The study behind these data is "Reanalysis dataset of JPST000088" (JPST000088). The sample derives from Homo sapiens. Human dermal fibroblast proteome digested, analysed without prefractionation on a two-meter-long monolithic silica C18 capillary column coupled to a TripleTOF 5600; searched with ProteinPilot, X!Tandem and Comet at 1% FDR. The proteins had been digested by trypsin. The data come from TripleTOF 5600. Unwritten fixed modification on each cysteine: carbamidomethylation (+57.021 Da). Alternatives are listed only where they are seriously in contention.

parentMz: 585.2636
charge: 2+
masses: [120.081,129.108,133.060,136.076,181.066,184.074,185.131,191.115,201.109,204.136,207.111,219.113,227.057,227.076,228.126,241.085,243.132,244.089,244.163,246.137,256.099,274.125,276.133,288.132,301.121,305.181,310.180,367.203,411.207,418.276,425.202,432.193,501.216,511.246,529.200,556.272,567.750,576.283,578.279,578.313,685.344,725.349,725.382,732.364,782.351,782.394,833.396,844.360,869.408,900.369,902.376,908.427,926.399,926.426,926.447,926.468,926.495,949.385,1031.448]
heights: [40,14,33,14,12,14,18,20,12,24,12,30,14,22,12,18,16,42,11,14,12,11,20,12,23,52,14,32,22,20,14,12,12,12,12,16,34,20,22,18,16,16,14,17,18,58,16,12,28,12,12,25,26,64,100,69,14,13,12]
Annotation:
  120.081 F immonium
  204.136 y2
  244.089 b2
  305.181 y3
  432.193 internal CITG
  782.394 y7
  869.408 y8
  908.427 y9-H2O
  926.447 y9
  949.385 b9-NH3
Candidates:
#1 DQGSGFCITGK - 98%
Mods: only the fixed ones
Chemical formula: C48H76N14O18S
Calculated mass: 1168.5183 Da
Error: -4.8 ppm
Explained intensity: 30%
Bonds covered: 5 of 10
Taxon: Homo sapiens
Precursor neutral mass: 1168.513 Da
Order not shown by the fragments: D1-Q2, G5-I8, G10-K11